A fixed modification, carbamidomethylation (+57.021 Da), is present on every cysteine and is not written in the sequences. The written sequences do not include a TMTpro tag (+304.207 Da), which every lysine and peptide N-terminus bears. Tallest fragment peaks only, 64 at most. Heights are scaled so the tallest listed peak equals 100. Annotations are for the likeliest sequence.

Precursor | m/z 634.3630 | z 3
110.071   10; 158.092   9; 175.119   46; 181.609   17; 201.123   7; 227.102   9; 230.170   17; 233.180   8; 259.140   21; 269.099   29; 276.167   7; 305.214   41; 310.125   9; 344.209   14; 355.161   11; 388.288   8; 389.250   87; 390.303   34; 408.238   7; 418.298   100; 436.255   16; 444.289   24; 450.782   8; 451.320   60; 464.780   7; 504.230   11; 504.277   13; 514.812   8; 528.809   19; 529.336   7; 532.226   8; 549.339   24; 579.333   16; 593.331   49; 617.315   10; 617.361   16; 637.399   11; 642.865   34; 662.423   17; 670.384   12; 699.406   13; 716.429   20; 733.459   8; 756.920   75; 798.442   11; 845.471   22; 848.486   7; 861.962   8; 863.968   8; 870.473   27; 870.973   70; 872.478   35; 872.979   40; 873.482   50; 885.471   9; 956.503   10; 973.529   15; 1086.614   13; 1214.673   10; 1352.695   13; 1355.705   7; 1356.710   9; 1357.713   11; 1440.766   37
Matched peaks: 175.119 [y1], 276.167 [y2], 389.250 [y3], 504.277 [y4], 617.361 [y5], 716.429 [y6], 845.471 [y7], 973.529 [y8], 1086.614 [y9], 1214.673 [y10], 1440.766 [y12], 344.209 [b3²⁺], 408.238 [b4²⁺], 464.780 [b5²⁺], 528.809 [b6²⁺], 593.331 [b7²⁺], 642.865 [b8²⁺], 699.406 [b9²⁺], 756.920 [b10²⁺], 158.092 [y1-NH3], 259.140 [y2-NH3], 956.503 [y8-NH3], 670.384 [b3-NH3], 798.442 [b4-NH3], 227.102 [internal PE], 355.161 [internal PEQ], 305.214 [tag ion]
Assignment: RPEQLQEVLDITR [0.99]
Mods: only the fixed ones; Mass error: -1.6 ppm; Explained intensity: 45%; Bonds covered: 11 of 12; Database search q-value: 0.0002; Species: Homo sapiens; Stretches of unproven order: P2-E3

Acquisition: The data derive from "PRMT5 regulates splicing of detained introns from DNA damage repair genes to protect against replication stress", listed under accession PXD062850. This sample is of Homo sapiens origin. Sample conditions: material: Merkel cell carcinoma cells. Proteins were digested with trypsin. Setup: Orbitrap Eclipse, HCD.